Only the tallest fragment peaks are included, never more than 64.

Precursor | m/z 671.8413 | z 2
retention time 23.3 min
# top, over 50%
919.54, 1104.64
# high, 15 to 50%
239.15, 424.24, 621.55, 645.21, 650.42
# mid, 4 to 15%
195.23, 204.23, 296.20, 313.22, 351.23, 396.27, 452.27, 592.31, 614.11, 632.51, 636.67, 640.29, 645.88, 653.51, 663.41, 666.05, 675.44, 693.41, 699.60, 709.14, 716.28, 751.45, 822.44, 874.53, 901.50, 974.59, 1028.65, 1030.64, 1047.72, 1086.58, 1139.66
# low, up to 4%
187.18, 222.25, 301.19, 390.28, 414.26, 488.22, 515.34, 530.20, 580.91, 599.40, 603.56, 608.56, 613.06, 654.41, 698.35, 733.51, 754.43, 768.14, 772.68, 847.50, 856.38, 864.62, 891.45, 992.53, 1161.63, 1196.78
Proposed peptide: THGQPATPTTFGK, probability 99%
Mods: none | Elemental formula: C59H91N17O19 | Theoretical neutral mass: 1341.6677 Da | Mass error: +0.2 ppm | Bonds covered: 10 of 12 | Precursor neutral mass: 1341.668 Da
Peak labels:
* 187.18 = y2-NH3
* 204.23 = y2
* 239.15 = b2
* 296.20 = b3
* 351.23 = y3
* 396.27 = a4
* 424.24 = b4
* 452.27 = y4
* 592.31 = b6
* 621.55 = y12^2
* 650.42 = y6
* 675.44 = b7-H2O
* 693.41 = b7
* 733.51 = y7-H2O
* 751.45 = y7
* 822.44 = y8
* 874.53 = b9-NH3
* 891.45 = b9
* 901.50 = y9-H2O
* 919.54 = y9
* 974.59 = b10-H2O
* 992.53 = b10
* 1030.64 = y10-NH3
* 1047.72 = y10
* 1086.58 = y11-H2O
* 1104.64 = y11
* 1139.66 = b11

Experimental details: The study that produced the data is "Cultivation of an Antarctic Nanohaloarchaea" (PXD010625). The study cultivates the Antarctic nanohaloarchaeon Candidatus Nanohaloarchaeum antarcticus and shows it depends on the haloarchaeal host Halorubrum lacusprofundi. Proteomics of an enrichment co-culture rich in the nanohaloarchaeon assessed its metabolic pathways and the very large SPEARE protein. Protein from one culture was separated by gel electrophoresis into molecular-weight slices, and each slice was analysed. Proteolysis was carried out with trypsin. Acquisition instrument: Orbitrap Fusion Lumos. Fragments were measured at unit resolution, so match them within 0.5 m/z.